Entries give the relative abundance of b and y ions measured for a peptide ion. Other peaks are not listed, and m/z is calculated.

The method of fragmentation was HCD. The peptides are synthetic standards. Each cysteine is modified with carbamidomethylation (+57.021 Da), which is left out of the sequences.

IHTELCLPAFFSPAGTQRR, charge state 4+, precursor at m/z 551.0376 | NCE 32
* pic 175.119 / 0.03 (y1)
* pic 251.150 / 0.05 (b2)
* pic 352.198 / 0.02 (b3)
* pic 377.681 / 0.02 (b6++)
* pic 393.222 / 0.05 (y7++)
* pic 436.738 / 0.06 (y8++)
* pic 445.570 / 0.14 (y12+++)
* pic 481.241 / 0.06 (b4)
* pic 510.273 / 0.14 (y9++)
* pic 583.807 / 0.31 (y10++)
* pic 594.325 / 0.10 (b5)
* pic 619.325 / 0.30 (y11++)
* pic 667.852 / 1.00 (y12++)
* pic 724.394 / 0.03 (y13++)
* pic 754.355 / 0.16 (b6)
* pic 785.438 / 0.02 (y7)
* pic 867.439 / 0.07 (b7)
* pic 872.470 / 0.01 (y8)

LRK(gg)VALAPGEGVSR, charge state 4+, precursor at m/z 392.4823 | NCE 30
* pic 175.119 / 0.26 (y1)
* pic 181.113 / 0.05 (y3++)
* pic 228.150 / 0.03 (b5+++)
* pic 262.151 / 0.76 (y2)
* pic 270.192 / 0.03 (b2)
* pic 341.722 / 0.07 (b5++)
* pic 351.182 / 0.17 (y7++)
* pic 361.219 / 0.17 (y3)
* pic 398.264 / 0.13 (b6++)
* pic 418.241 / 1.00 (y4)
* pic 433.782 / 0.19 (b7++)
* pic 510.819 / 0.08 (b9++)
* pic 512.330 / 0.04 (b3)
* pic 547.283 / 0.19 (y5)
* pic 604.305 / 0.36 (y6)
* pic 611.399 / 0.05 (b4)
* pic 682.436 / 0.18 (b5)
* pic 701.358 / 0.10 (y7)
* pic 795.520 / 0.15 (b6)
* pic 866.557 / 0.27 (b7)

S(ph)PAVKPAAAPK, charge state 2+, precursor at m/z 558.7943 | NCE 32
* pic 147.113 / 0.09 (y1)
* pic 244.166 / 0.88 (y2)
* pic 265.058 / 0.06 (b2)
* pic 315.203 / 0.10 (y3)
* pic 336.096 / 0.15 (b3)
* pic 341.716 / 0.03 (y7++)
* pic 386.240 / 0.03 (y4)
* pic 391.250 / 0.05 (y8++)
* pic 426.769 / 0.14 (y9++)
* pic 435.164 / 0.05 (b4)
* pic 457.277 / 0.02 (y5)
* pic 475.295 / 0.80 (y10++)
* pic 554.330 / 0.63 (y6)
* pic 682.425 / 0.39 (y7)
* pic 781.493 / 1.00 (y8)
* pic 802.386 / 0.01 (b8)
* pic 852.530 / 0.13 (y9)
* pic 873.423 / 0.08 (b9)
* pic 949.583 / 0.01 (y10)

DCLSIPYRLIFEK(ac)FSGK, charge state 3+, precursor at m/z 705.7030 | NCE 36
* pic 147.113 / 0.15 (y1)
* pic 204.134 / 0.36 (y2)
* pic 276.065 / 1.00 (b2)
* pic 291.166 / 0.47 (y3)
* pic 389.149 / 0.10 (b3)
* pic 438.235 / 0.30 (y4)
* pic 476.181 / 0.08 (b4)
* pic 608.340 / 0.18 (y5)
* pic 633.864 / 0.02 (y10++)
* pic 715.396 / 0.01 (y11++)
* pic 737.383 / 0.09 (y6)
* pic 763.922 / 0.78 (y12++)
* pic 820.464 / 0.12 (y13++)
* pic 863.980 / 0.32 (y14++)
* pic 884.451 / 0.19 (y7)
* pic 920.522 / 0.27 (y15++)
* pic 997.535 / 0.04 (y8)
* pic 1005.482 / 0.02 (b8)
* pic 1110.619 / 0.04 (y9)
* pic 1429.784 / 0.01 (y11)
* pic 1526.837 / 0.10 (y12)

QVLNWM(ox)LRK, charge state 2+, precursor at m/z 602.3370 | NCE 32
* pic 147.113 / 0.20 (y1)
* pic 228.134 / 0.74 (b2)
* pic 303.214 / 0.15 (y2)
* pic 341.218 / 0.13 (b3)
* pic 375.210 / 0.07 (y5++)
* pic 416.298 / 0.17 (y3)
* pic 432.231 / 0.18 (y6++)
* pic 455.261 / 0.06 (b4)
* pic 488.773 / 0.37 (y7++)
* pic 529.284 / 0.28 (b8++)
* pic 538.308 / 0.11 (y8++)
* pic 563.333 / 0.29 (y4)
* pic 749.413 / 0.41 (y5)
* pic 863.456 / 0.66 (y6)
* pic 976.540 / 1.00 (y7)
* pic 1057.561 / 0.02 (b8)
* pic 1075.608 / 0.06 (y8)

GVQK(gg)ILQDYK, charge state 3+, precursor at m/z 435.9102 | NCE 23
* pic 147.113 / 0.10 (y1)
* pic 157.097 / 0.34 (b2)
* pic 264.150 / 0.17 (b4++)
* pic 277.134 / 0.03 (y4++)
* pic 285.156 / 0.15 (b3)
* pic 310.176 / 0.46 (y2)
* pic 320.692 / 0.08 (b5++)
* pic 333.676 / 0.14 (y5++)
* pic 377.235 / 0.05 (b6++)
* pic 390.219 / 0.02 (y6++)
* pic 425.203 / 0.23 (y3)
* pic 511.287 / 0.34 (y7++)
* pic 527.294 / 0.37 (b4)
* pic 553.262 / 0.85 (y4)
* pic 575.317 / 0.64 (y8++)
* pic 640.378 / 0.44 (b5)
* pic 666.346 / 1.00 (y5)
* pic 753.462 / 0.04 (b6)
* pic 779.430 / 0.21 (y6)

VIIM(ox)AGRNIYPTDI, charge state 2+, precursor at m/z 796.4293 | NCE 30
* pic 132.102 / 0.02 (y1)
* pic 213.160 / 0.15 (b2)
* pic 247.129 / 0.11 (y2)
* pic 326.244 / 0.04 (b3)
* pic 348.177 / 0.08 (y3)
* pic 436.245 / 0.07 (b8++)
* pic 445.229 / 0.98 (y4)
* pic 473.279 / 0.04 (b4)
* pic 492.787 / 0.07 (b9++)
* pic 608.293 / 0.16 (y5)
* pic 871.482 / 0.11 (b8)
* pic 984.566 / 0.31 (b9)
* pic 1048.542 / 0.09 (y9)
* pic 1147.629 / 1.00 (b10)
* pic 1266.615 / 0.05 (y11)
* pic 1379.699 / 0.06 (y12)

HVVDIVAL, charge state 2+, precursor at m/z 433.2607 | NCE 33
* pic 132.102 / 0.53 (y1)
* pic 203.139 / 0.42 (y2)
* pic 237.135 / 0.47 (b2)
* pic 336.203 / 0.12 (b3)
* pic 451.230 / 0.73 (b4)
* pic 564.314 / 1.00 (b5)
* pic 663.382 / 0.24 (b6)
* pic 734.420 / 0.05 (b7)

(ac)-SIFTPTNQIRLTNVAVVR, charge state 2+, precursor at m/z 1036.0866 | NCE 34
* pic 175.119 / 1.00 (y1)
* pic 243.134 / 0.41 (b2)
* pic 274.187 / 0.13 (y2)
* pic 373.256 / 0.08 (y3)
* pic 390.202 / 0.64 (b3)
* pic 444.293 / 0.12 (y4)
* pic 491.250 / 0.36 (b4)
* pic 514.322 / 0.02 (y9++)
* pic 543.361 / 0.06 (y5)
* pic 570.864 / 0.03 (y10++)
* pic 634.893 / 0.06 (y11++)
* pic 657.404 / 0.06 (y6)
* pic 689.350 / 0.01 (b6)
* pic 691.915 / 0.06 (y12++)
* pic 707.888 / 0.02 (b12++)
* pic 742.439 / 0.02 (y13++)
* pic 758.452 / 0.13 (y7)
* pic 790.965 / 0.17 (y14++)
* pic 814.444 / 0.05 (b14++)
* pic 841.489 / 0.06 (y15++)
* pic 871.536 / 0.19 (y8)
* pic 915.023 / 0.03 (y16++)
* pic 931.452 / 0.02 (b8)
* pic 1200.637 / 0.06 (b10)
* pic 1313.721 / 0.02 (b11)
* pic 1528.812 / 0.02 (b13)
* pic 1580.923 / 0.02 (y14)
* pic 1698.917 / 0.03 (b15)
* pic 1797.986 / 0.02 (b16)
* pic 1897.054 / 0.03 (b17)

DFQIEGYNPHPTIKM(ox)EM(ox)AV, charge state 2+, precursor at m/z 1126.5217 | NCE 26
* pic 263.103 / 0.10 (b2)
* pic 336.159 / 0.10 (y3)
* pic 391.161 / 1.00 (b3)
* pic 504.245 / 0.40 (b4)
* pic 612.237 / 0.10 (y5)
* pic 633.288 / 0.30 (b5)
* pic 690.309 / 0.20 (b6)
* pic 740.332 / 0.30 (y6)
* pic 810.381 / 0.30 (y14++)
* pic 853.373 / 0.40 (b7)
* pic 874.903 / 0.20 (y15++)
* pic 931.445 / 0.30 (y16++)
* pic 958.946 / 0.20 (b16++)
* pic 967.416 / 0.20 (b8)
* pic 995.474 / 0.20 (y17++)
* pic 1032.464 / 0.30 (b17++)
* pic 1051.516 / 0.80 (y9)
* pic 1067.982 / 0.40 (b18++)
* pic 1069.008 / 0.20 (y18++)
* pic 1201.527 / 0.60 (b10)
* pic 1285.628 / 0.50 (y11)
* pic 1399.628 / 0.10 (b12)

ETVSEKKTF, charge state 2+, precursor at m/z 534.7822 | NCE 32
* pic 166.086 / 0.54 (y1)
* pic 231.098 / 0.34 (b2)
* pic 267.134 / 0.36 (y2)
* pic 370.203 / 0.28 (y6++)
* pic 395.229 / 0.49 (y3)
* pic 419.737 / 0.51 (y7++)
* pic 452.243 / 0.32 (b8++)
* pic 470.261 / 0.36 (y8++)
* pic 523.324 / 0.25 (y4)
* pic 652.366 / 0.26 (y5)
* pic 739.398 / 1.00 (y6)
* pic 802.430 / 0.18 (b7)
* pic 838.467 / 0.50 (y7)
* pic 903.478 / 0.10 (b8)
* pic 939.515 / 0.12 (y8)

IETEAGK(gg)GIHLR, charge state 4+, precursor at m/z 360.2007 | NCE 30
* pic 175.119 / 0.36 (y1)
* pic 213.135 / 0.19 (y3++)
* pic 243.134 / 0.29 (b2)
* pic 269.677 / 0.02 (y4++)
* pic 279.840 / 0.07 (y6+++)
* pic 288.203 / 0.43 (y2)
* pic 298.187 / 0.16 (y5++)
* pic 344.182 / 0.06 (b3)
* pic 399.223 / 0.01 (y10+++)
* pic 419.256 / 0.71 (y6++)
* pic 425.262 / 0.82 (y3)
* pic 447.767 / 0.34 (y7++)
* pic 473.224 / 0.02 (b4)
* pic 483.286 / 0.36 (y8++)
* pic 538.346 / 0.16 (y4)
* pic 547.807 / 0.05 (y9++)
* pic 595.367 / 1.00 (y5)
* pic 598.331 / 0.01 (y10++)
* pic 837.505 / 0.06 (y6)
* pic 894.527 / 0.05 (y7)
* pic 965.564 / 0.01 (y8)